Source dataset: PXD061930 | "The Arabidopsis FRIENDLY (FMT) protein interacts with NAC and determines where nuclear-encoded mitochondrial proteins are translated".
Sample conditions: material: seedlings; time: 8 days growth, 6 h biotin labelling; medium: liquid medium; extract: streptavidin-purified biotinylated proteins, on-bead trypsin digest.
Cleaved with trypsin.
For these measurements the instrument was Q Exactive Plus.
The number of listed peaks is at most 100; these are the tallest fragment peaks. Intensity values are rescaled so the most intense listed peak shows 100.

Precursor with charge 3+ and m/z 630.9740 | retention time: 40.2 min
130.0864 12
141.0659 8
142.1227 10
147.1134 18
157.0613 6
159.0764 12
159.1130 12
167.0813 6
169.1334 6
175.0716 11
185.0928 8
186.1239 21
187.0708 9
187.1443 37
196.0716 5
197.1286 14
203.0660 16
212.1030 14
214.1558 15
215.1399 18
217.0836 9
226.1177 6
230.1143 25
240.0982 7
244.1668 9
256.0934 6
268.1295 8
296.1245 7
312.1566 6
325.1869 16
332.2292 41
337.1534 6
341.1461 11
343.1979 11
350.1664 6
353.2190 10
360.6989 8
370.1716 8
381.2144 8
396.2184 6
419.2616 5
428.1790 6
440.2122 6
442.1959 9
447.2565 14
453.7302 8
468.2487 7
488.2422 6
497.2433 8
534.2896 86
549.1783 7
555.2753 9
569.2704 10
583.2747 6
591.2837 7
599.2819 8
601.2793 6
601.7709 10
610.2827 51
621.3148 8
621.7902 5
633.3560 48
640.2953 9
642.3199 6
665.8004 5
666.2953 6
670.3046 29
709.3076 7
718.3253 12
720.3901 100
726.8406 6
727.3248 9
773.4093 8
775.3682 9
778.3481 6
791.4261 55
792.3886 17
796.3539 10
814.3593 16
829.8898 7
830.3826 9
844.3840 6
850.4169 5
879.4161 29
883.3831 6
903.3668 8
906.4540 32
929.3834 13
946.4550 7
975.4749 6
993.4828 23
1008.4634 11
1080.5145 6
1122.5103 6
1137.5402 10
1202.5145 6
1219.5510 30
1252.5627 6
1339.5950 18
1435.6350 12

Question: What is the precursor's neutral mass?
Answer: 1889.900 Da; that is (m/z − 1.00728) times 3.

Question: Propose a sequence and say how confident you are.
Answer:
1) ITQISEPNESGNSDSGKK (99%)

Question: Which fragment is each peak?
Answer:
ion	m/z
y1-NH3	130.09
y1	147.11
a2	187.14
b2-H2O	197.13
b2	215.14
b3-H2O	325.19
y3	332.23
EPN internal	341.15
b3	343.20
y4	419.26
SEPN internal	428.18
y9²⁺	440.21
y5	534.29
y12-H2O²⁺	601.28
y12-NH3²⁺	601.77
y12²⁺	610.28
y6	621.31
y13-H2O²⁺	665.80
y13-NH3²⁺	666.30
y14-H2O²⁺	709.31
y14²⁺	718.33
y8-NH3	775.37
y8	792.39
y16-H2O²⁺	829.89
y16-NH3²⁺	830.38
y9	879.42
y10	1008.46
y11	1122.51
y12	1219.55
y14	1435.64

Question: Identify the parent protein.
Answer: Dilute domain-containing protein (C24_LOCUS10573, A0A5S9X6U6), residues 287 to 304; the same sequence is also encoded elsewhere (other genes: 2).

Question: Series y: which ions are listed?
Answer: y1, y3, y4, y5, y6, y8, y9, y10, y11, y12 and y14.